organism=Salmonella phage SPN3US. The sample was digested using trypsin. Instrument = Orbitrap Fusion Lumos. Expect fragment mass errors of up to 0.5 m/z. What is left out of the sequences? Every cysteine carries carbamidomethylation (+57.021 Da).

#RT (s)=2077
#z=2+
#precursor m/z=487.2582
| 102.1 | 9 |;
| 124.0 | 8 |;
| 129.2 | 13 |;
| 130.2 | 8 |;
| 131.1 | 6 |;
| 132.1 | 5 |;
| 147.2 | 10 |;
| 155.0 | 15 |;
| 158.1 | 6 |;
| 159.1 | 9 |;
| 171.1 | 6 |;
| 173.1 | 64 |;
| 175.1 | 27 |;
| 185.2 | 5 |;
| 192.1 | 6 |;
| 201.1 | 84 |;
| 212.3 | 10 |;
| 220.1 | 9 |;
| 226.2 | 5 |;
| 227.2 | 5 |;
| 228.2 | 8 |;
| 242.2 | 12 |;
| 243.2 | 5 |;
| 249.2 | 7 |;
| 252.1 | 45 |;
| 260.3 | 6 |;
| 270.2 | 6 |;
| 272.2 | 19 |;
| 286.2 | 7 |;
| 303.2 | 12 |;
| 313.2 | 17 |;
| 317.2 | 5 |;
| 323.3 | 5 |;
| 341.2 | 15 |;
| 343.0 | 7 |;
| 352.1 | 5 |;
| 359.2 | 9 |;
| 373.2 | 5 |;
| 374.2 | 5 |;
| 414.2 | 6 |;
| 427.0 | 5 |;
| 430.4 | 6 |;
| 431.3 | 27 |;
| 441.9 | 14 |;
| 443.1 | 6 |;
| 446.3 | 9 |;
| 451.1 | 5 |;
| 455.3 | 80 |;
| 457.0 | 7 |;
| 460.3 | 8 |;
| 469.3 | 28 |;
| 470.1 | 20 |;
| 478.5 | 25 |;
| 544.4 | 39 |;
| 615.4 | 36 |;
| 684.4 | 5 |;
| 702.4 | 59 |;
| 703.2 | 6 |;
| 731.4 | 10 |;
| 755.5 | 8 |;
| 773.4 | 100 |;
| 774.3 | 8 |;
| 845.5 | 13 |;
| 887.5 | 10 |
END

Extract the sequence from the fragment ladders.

In neutral form, the 2+ precursor at m/z 487.2582 has a mass of 972.502 Da.

y ladder, read from the C-terminal end, beginning with water plus a proton (19.018):
y1 175.1: +156.1 = R
y2 303.2: +128.1 = K/Q
y3 431.3: +128.1 = K/Q
y4 544.4: +113.1 = L/I
y5 615.4: +71.0 = A
y6 702.4: +87.0 = S
y7 773.4: +71.0 = A
MH+ exceeds the last y ion by 200.1, corresponding to perhaps A + E, or L/I + S, or T + V (order unknown)

In the b series, reading runs from the N-terminus and begins at a proton (1.007):
b2 201.1: +200.1 = perhaps A + E, or L/I + S, or T + V (order unknown)
b3 272.2: +71.1 = A
b4 359.2: +87.0 = S
b5 430.4: +71.2 = A

What the steps support is [200.1 Da]ASAL(K/Q)(K/Q)R; they leave the rest open. L stands for leucine or isoleucine, which have the same mass.

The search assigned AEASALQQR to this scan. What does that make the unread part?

The gap of 200.1 is AE, calculated 200.080.
Its calculated mass is 972.499 Da, and the precursor gives 972.502.

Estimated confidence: 99%
Fragment assignments: {"773.4": "y7", "201.1": "b2", "173.1": "a2", "702.4": "y6", "544.4": "y4", "615.4": "y5", "431.3": "y3", "175.1": "y1", "478.5": "prec-H2O++", "272.2": "b3", "341.2": "b4-H2O", "303.2": "y2", "359.2": "b4", "774.3": "y7 M+1", "755.5": "y7-H2O", "286.2": "y2-NH3", "703.2": "y6 M+1", "430.4": "b5", "414.2": "y3-NH3", "158.1": "y1-NH3", "684.4": "y6-H2O"}